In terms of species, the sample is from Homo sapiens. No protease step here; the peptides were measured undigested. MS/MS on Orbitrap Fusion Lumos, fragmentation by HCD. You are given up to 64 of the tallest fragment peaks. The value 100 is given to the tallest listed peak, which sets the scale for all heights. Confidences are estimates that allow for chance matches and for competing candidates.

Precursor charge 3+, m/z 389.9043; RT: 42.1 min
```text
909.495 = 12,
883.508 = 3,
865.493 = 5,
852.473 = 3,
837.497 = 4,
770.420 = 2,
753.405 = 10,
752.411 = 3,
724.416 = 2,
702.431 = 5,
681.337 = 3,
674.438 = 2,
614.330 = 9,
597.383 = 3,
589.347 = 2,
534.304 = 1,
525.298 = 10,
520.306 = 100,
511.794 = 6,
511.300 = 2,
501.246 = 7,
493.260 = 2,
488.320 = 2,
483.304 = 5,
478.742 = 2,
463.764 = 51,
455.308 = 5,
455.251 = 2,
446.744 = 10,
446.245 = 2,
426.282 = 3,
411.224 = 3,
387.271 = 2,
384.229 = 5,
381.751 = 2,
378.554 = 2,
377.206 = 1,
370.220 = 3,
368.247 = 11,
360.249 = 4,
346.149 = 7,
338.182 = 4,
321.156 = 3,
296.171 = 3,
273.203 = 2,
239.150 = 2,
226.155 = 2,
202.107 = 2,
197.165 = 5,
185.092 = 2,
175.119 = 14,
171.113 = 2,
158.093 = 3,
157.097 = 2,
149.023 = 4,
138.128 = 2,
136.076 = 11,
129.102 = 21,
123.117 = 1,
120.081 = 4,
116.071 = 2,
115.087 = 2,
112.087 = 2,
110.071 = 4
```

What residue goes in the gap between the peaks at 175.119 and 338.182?
The match is tyrosine (Y): gap 163.063, residue mass 163.063.

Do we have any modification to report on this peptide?
No, none.

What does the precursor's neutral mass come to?
Neutral mass = 3 × (m/z − 1.00728) = 1166.691 Da.

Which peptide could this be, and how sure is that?
KLGVRLYYR - firm

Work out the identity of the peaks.
520.306 [y8++]; 463.764 [y7++]; 129.102 [internal-GV-CO]; 175.119 [y1+]; 909.495 [y7-NH3+]; 136.076 [imm. Y]; 753.405 [y5-NH3+]; 614.330 [y4+]; 501.246 [y3+]; 511.794 [y8-NH3++]; 384.229 [precursor-NH3+++]; 338.182 [y2+]; 321.156 [y2-NH3+]; 158.093 [y1-NH3+]; 852.473 [y6-NH3+]; 426.282 [internal-LGVR]; 112.087 [imm. R-NH3]; 455.251 [y7-NH3++]; 157.097 [internal-GV]; 171.113 [internal-LG]; 377.206 [y5-NH3++]

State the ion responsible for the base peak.
Peak at m/z 520.306, assigned y8++: the last 8 residues (LGVRLYYR), charge 2+.

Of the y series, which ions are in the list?
y1, y2, y3, y4, y7 and y8.

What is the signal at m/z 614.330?
m/z 614.330, ion y4+, the last 4 residues (LYYR), charge 1+.

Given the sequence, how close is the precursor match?
A theoretical m/z of 389.9047 puts the error at -1.1 ppm.